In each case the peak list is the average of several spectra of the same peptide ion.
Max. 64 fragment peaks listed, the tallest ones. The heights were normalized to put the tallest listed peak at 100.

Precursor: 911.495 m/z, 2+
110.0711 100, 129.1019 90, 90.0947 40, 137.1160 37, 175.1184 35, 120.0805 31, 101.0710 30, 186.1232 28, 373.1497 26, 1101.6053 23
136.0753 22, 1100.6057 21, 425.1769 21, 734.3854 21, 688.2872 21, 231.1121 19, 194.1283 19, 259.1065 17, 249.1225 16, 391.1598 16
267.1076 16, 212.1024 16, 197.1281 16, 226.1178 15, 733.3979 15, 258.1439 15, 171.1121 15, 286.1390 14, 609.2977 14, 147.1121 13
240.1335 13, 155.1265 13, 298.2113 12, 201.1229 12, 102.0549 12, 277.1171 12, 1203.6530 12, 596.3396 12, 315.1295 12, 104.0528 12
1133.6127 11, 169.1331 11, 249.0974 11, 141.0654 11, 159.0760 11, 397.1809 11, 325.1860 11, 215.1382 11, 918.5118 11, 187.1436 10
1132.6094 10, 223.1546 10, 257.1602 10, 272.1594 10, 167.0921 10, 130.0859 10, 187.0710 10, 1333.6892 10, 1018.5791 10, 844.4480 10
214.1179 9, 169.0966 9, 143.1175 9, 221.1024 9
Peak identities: 175.1184 y1 +R, 844.4480 y7, 1100.6057 y9 +KQ, 159.0760 b2 +TG, 272.1594 b3 +I, 609.2977 b6 +AEH, 141.0654 b2-H2O, 325.1860 b4-H2O, 101.0710 imm Q, 102.0549 imm E, 110.0711 imm H, 1101.6053 y9 13C
Assignment: TGIAEHIKQAIVEQER
ID confidence: fairly confident
Calculated mass: 1820.9745 Da
Explained intensity: 25%
Backbone bonds with an ion: 6 of 15

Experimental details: The sample was prepared from Escherichia coli. Precursor fragmentation: HCD.